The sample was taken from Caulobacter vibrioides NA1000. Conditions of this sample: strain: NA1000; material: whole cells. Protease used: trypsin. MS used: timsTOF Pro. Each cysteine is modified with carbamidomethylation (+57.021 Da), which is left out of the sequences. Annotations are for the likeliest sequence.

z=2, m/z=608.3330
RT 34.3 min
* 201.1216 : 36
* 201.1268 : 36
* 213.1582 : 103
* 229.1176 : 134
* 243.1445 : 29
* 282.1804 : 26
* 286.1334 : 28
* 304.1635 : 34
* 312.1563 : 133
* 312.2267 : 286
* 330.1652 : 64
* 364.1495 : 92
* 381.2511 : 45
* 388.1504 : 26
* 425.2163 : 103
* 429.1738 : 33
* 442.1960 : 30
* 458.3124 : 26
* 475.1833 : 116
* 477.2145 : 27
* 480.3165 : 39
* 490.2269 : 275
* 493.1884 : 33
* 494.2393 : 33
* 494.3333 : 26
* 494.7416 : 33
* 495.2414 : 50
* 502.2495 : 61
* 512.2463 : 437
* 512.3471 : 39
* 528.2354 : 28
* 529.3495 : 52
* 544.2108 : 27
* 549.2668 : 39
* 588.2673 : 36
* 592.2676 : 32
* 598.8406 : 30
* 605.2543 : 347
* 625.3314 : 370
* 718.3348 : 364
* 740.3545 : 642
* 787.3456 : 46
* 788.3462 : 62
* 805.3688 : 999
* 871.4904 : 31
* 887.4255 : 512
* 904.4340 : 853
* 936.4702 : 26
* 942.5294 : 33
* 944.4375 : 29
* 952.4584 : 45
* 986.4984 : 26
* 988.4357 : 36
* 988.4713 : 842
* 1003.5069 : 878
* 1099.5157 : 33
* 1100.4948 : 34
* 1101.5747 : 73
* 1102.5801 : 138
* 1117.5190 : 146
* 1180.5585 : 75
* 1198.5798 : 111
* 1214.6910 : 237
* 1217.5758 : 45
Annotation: int(SL) 201.1216; b2 213.1582; int(LD) 229.1176; y2 304.1635; b3 312.2267; b5-H2O 480.3165; y4 490.2269; y9(2+) 502.2495; y5 605.2543; y6 718.3348; y7-H2O 787.3456; y7-NH3 788.3462; y7 805.3688; y8-NH3 887.4255; y8 904.4340; y9-NH3 986.4984; y9 1003.5069; y10 1102.5801
Interpretation: LVVVSLDGEER
Assignment confidence: 99%
PTMs: none
Elemental formula: C52H90N14O19
Theoretical neutral mass: 1214.6507 Da
Matched intensity: 53%
Cleavages seen: 8 of 10
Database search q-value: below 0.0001
Protein match: Uncharacterized protein CC_0952 (CC_0952, Q45979)
Residues: 61-71
Neutral mass: 1214.651 Da
Order not fixed by the main ion series: G8-E9, E10-R11